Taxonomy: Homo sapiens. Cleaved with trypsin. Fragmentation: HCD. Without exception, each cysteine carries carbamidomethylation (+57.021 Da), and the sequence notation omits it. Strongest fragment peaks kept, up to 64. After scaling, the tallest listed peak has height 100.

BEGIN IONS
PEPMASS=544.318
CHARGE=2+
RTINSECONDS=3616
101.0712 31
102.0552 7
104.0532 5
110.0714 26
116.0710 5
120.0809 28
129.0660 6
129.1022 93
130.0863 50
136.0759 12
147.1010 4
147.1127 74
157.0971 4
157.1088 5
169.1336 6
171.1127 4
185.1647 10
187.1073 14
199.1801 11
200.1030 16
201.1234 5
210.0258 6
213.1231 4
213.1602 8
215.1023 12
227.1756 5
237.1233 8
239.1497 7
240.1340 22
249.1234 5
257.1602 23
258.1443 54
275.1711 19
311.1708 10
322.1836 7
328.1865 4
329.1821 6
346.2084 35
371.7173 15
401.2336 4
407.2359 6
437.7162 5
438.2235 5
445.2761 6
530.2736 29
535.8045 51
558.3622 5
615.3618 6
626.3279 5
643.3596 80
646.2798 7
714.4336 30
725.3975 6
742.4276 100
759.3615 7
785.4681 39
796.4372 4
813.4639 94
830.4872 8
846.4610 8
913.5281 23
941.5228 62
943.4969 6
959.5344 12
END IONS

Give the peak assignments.
imm. Q = 101.0712, imm. E = 102.0552, imm. M = 104.0532, y1-H2O = 129.1022, y1-NH3 = 130.0863, y1 = 147.1127, internal VA = 171.1127, internal LV-CO = 185.1647, internal AQ = 200.1030, internal LV = 213.1602, y2-H2O = 257.1602, y2-NH3 = 258.1443, y2 = 275.1711, b5^2+ = 322.1836, y3-NH3 = 329.1821, y3 = 346.2084, b6^2+ = 371.7173, b3 = 401.2336, b7^2+ = 407.2359, y4 = 445.2761, b4 = 530.2736, precursor-NH3^2+ = 535.8045, y5 = 558.3622, a5 = 615.3618, b5-NH3 = 626.3279, b5 = 643.3596, a6 = 714.4336, b6-NH3 = 725.3975, b6 = 742.4276, a7 = 785.4681, b7-NH3 = 796.4372, b7 = 813.4639, a8 = 913.5281, b8 = 941.5228

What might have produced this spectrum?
{"RMLELVAQK": 0.99}

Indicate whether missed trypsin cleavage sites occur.
1: after R1.